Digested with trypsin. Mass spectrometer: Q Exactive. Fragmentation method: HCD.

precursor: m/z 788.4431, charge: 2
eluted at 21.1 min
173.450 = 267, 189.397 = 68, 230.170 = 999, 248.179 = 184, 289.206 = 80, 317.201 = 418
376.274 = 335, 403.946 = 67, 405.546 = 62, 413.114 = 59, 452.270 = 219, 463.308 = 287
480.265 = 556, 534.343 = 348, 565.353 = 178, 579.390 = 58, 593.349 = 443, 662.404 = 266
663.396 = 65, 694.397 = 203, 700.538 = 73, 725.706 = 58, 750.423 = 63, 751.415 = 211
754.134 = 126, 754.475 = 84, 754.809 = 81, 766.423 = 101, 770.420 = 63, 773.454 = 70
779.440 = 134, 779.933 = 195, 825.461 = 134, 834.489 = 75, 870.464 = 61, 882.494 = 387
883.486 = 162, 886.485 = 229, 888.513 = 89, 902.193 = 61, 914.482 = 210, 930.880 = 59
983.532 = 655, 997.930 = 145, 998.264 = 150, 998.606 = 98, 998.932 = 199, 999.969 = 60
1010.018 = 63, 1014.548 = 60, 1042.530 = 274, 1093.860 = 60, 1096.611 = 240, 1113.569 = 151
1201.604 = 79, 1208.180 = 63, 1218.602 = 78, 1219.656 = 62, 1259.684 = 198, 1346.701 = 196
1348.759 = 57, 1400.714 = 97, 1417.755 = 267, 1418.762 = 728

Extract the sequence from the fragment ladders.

For precursor m/z 788.4431 and charge 2+: neutral mass 1574.872 Da.

y ladder (C-terminus first), start = water + proton (19.018):
y1 376.274: +357.256 = K(+229.16)
y2 463.308: +87.034 = S
y3 534.343: +71.035 = A
y4 662.404: +128.061 = Q
y5 825.461: +163.057 = Y
y6 882.494: +57.033 = G
y7 983.532: +101.038 = T
y8 1096.611: +113.079 = L/I
y9 1259.684: +163.073 = Y
Intact peptide (MH+) less the final y ion: 316.19 = S with the terminal +229.16

The b series goes from the N-terminus, and its starting value is a proton (1.007):
b1 317.201: +316.194 = S with the terminal +229.16
b2 480.265: +163.064 = Y
b3 593.349: +113.084 = L/I
b4 694.397: +101.048 = T
b5 751.415: +57.018 = G
b6 914.482: +163.067 = Y
b7 1042.530: +128.048 = Q
b8 1113.569: +71.039 = A
MH+ less water exceeds the last b ion by 444.30, corresponding to a gap consistent with K(+229.16) + S

Assigned peptide (tmt)-SYITGYQASK(tmt), theoretical mass 1574.871 Da. Caveat: nothing in these steps tells L from I.

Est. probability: 99%
Peak identities:
230.170,whole tag
289.206,a1
317.201,b1
376.274,y1
452.270,a2
463.308,y2
480.265,b2
534.343,y3
565.353,a3
593.349,b3
662.404,y4
694.397,b4
751.415,b5
779.440,precursor-H2O 2+
779.933,precursor-NH3 2+
825.461,y5
882.494,y6
886.485,a6
914.482,b6
983.532,y7
1014.548,a7
1042.530,b7
1096.611,y8
1113.569,b8
1259.684,y9